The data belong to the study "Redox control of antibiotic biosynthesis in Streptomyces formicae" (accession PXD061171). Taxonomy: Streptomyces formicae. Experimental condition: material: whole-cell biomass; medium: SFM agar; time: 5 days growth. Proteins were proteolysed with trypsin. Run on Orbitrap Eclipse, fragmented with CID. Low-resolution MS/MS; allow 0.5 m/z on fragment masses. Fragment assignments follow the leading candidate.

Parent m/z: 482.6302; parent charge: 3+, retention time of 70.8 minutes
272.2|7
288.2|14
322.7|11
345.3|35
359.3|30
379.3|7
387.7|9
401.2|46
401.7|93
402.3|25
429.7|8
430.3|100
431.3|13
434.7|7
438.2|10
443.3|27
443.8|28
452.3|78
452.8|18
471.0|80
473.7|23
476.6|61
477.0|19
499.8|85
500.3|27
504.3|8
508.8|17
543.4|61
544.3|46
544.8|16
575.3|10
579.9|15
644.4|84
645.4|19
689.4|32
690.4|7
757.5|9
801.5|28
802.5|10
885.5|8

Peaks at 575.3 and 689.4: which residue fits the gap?
Observed 114.1, residue mass 114.0, matched to asparagine (N).

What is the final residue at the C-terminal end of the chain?
It is arginine (R).

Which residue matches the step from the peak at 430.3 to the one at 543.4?
A residue mass of 113.1, that of leucine or isoleucine (L/I), matches the observed gap of 113.1.

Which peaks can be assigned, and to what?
{"y5++": 272.2, "y2": 288.2, "y6++": 322.7, "y3": 359.3, "y7++": 379.3, "b5++": 401.7, "y4": 430.3, "y4 iso1": 431.3, "b6-H2O++": 443.3, "b6++": 452.3, "parent-H2O+++": 476.6, "b7-H2O++": 499.8, "b2": 504.3, "b7++": 508.8, "y5": 543.4, "b3": 575.3, "b9++": 579.9, "y6": 644.4, "y6 iso1": 645.4, "b4": 689.4, "b4 iso1": 690.4, "y7": 757.5, "b6-H2O": 885.5}

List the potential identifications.
(tmtpro)-AQANLTIAALR
Certainty: secure, 99%

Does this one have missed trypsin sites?
Zero missed sites.

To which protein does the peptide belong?
cAMP-binding proteins-catabolite gene activator and regulatory subunit of cAMP-dependent protein kinase (KY5_2744, A0A291Q809), residues 267 to 277.